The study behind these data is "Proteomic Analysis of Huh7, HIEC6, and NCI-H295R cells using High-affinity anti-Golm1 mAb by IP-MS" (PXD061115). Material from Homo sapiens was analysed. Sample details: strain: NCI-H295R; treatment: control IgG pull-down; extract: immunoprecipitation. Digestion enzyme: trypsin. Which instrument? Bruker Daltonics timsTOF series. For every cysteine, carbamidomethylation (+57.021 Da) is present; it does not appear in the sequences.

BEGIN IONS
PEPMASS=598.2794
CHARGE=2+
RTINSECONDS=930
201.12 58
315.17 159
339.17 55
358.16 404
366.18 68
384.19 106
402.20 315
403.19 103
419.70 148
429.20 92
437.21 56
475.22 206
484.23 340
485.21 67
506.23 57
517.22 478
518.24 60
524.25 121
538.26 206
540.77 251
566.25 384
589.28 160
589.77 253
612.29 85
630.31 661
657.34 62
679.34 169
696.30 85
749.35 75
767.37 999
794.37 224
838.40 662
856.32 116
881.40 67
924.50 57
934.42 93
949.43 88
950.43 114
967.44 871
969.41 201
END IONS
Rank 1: DLEAHIDSAN(-17.03)K
Assignment confidence: likely, 75%
Competing matches: something unlisted (unlikely, 25%)
Precursor neutral mass: 1194.544 Da
Interpreted peaks: 315.17 (y3), 358.16 (b3), 366.18 (internal HID), 384.19 (y7 2+), 402.20 (y4), 419.70 (y8 2+), 429.20 (b4), 475.22 (y9-H2O 2+), 484.23 (y9 2+), 517.22 (y5), 538.26 (a5), 540.77 (y10 2+), 566.25 (b5), 589.28 (precursor-H2O 2+), 612.29 (y6-H2O), 630.31 (y6), 679.34 (b6), 749.35 (y7-H2O), 767.37 (y7), 794.37 (b7), 838.40 (y8), 881.40 (b8), 934.42 (b9-H2O), 949.43 (y9-H2O), 967.44 (y9)